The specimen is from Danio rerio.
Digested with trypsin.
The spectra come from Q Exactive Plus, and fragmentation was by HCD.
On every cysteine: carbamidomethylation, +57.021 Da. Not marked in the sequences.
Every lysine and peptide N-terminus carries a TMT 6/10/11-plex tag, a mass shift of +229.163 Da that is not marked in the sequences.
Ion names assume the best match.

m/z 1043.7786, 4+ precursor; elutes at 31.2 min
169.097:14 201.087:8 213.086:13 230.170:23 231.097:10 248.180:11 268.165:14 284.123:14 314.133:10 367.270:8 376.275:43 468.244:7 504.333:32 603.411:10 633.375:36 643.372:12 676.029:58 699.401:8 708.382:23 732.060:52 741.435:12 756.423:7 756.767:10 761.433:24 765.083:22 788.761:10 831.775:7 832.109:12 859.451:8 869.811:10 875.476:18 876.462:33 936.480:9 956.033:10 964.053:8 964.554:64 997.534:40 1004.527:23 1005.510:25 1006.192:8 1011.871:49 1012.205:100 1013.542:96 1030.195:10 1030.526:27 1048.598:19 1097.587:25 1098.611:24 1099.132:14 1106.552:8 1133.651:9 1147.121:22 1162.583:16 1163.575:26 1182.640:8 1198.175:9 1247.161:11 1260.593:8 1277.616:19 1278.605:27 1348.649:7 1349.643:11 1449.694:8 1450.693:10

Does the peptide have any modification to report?
Yes, modified as follows: phosphorylation on S3.

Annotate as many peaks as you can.
376.275	y(1) +K
504.333	y(2) +Q
633.375	y(3) +E
761.433	y(4) +Q
875.476	y(5) +N
1004.527	y(6) +E
1162.583	y(8) +GT
1277.616	y(9) +D
1348.649	y(10) +A
1449.694	y(11) +T
741.435	b(7)++
956.033	b(12)++
1013.542	b(13)++ +D
676.029	b(13)+++
708.382	b(14)+++ +P
1097.587	b(15)++ +A
732.060	b(15)+++
1147.121	b(16)++ +V
765.083	b(16)+++
1182.640	b(17)++ +A
788.761	b(17)+++
1247.161	b(18)++ +E
831.775	b(18)+++
1260.593	y(9)-NH3
964.554	b(13)-H3PO4++
1048.598	b(15)-H3PO4++
1133.651	b(17)-H3PO4++
1198.175	b(18)-H3PO4++
169.097	internal PA
201.087	internal EA
213.086	internal DP
231.097	internal ET
268.165	internal PAV
284.123	internal ADP
468.244	internal PAVAE
230.170	cleaved tag
832.109	b(18)+++ iso1
1349.643	y(10) iso1
1450.693	y(11) iso1

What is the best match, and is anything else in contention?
{"KKS[Phospho]EAGIGAETADPAVAETETADGTENQEQK": "probable", "KKSEAGIGAET[Phospho]ADPAVAETETADGTENQEQK": "unlikely"}

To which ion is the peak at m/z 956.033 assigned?
It is b(12)++ at m/z 956.033: the first 12 residues (KKSEAGIGAETA), charge 2+.

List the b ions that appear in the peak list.
b7, b12, b13, b14, b15, b16, b17 and b18.

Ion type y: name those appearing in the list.
y1, y2, y3, y4, y5, y6, y8, y9, y10 and y11.